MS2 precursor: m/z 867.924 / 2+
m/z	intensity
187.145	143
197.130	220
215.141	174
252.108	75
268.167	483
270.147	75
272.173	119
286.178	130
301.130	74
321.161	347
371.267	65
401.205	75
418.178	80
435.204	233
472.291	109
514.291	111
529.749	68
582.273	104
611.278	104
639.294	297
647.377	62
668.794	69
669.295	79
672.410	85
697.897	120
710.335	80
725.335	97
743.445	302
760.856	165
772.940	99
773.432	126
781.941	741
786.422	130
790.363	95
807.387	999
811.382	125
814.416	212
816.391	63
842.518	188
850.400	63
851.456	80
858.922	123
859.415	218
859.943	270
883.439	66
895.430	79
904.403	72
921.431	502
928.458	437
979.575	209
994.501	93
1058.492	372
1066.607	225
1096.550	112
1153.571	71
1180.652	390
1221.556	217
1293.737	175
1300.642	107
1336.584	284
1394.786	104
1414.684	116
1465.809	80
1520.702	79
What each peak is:
y2 321.161
y3 435.204
y4 582.273
y5 639.294
y6 710.335
y7 807.387
y8 921.431
y9 1058.492
y9(2+) 529.749
y10 1221.556
y10(2+) 611.278
y11 1336.584
y11(2+) 668.794
y12(2+) 725.335
y13 1520.702
y13(2+) 760.856
y14(2+) 811.382
b2 215.141
b3 286.178
b5 514.291
b7 814.416
b8 928.458
b10 1096.550
b11 1153.571
b12 1300.642
b13 1414.684
y3-NH3 418.178
y7-NH3 790.363
y8-NH3 904.403
b2-H2O 197.130
b3-H2O 268.167
a2 187.145
a7 786.422
precursor-H2O(2+) 858.922
precursor-NH3(2+) 859.415
int. YH 301.130
int. TALD 401.205
y11(2+) iso1 669.295
Candidate: LTALDYHNPAGFNC(+71.04)K
Match confidence: 75%
Observed mass: 1733.833 Da

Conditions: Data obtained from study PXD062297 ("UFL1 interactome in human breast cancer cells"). Taxon: Homo sapiens. The sample: strain: MDA-MB-231; material: cells; genotype: stable expression of Flag-UFL1; treatment: MG132; anti-Flag pull-down of Flag-UFL1; time: 6 h MG132; extract: anti-Flag immunoprecipitate, in-gel tryptic digest. The proteins had been digested by trypsin. How were the spectra acquired? On Q Exactive, using HCD.